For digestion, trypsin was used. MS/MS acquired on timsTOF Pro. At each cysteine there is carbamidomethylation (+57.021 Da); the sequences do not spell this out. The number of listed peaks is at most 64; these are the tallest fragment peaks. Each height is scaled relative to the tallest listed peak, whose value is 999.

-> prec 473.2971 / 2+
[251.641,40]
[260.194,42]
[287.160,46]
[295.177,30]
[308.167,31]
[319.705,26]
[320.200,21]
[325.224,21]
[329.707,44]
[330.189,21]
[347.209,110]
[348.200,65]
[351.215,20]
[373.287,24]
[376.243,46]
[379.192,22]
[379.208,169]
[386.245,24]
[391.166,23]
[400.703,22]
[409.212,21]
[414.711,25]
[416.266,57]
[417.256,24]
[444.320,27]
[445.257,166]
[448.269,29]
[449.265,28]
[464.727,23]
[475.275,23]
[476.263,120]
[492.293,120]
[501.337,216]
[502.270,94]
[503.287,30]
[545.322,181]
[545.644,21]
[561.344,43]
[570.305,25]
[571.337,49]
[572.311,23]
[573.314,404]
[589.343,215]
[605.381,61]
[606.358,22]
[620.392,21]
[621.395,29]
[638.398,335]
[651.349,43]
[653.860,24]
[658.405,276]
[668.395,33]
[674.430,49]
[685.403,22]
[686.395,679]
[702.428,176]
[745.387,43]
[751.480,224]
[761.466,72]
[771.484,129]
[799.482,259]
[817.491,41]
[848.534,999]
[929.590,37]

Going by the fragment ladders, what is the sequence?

The precursor ion at m/z 473.2971 carries charge 2+, so its neutral mass is 944.580 Da.

y ions: C-terminus first, starting mass water plus a proton (19.018):
y2 260.194: +241.176 = maybe K + L/I; order not shown
y3 373.287: +113.093 = L/I
y4 444.320: +71.033 = A
y5 501.337: +57.017 = G
y6 638.398: +137.061 = H
y7 751.480: +113.082 = L/I
y8 848.534: +97.054 = P
Gap from the last y ion to MH+: 97.05 = P

b series | from N-terminus | start H+ (1.007):
b ion 445.257: +444.250 = unidentified residues
b ion 502.270: +57.013 = G
b ion 573.314: +71.044 = A
b ion 686.395: +113.081 = L/I
b ion 799.482: +113.087 = L/I
Difference between MH+ less water and the last b ion: 128.09 = K

Sequence matched: PPLHGALLK (theoretical mass 944.581 Da). The mass differences alone cannot distinguish L from I.

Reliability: very high
Ions assigned:
b5++ 251.641
y2 260.194
b6++ 287.160
y6++ 319.705
int. PLH 348.200
y3 373.287
y7++ 376.243
int. LHGA 379.208
y4 444.320
b4 445.257
int. PLHGA 476.263
y5 501.337
b5 502.270
a6 545.322
b6 573.314
int. PLHGAL 589.343
y6 638.398
a7 658.405
b7-H2O 668.395
b7 686.395
y7 751.480
a8 771.484
b8 799.482
y8 848.534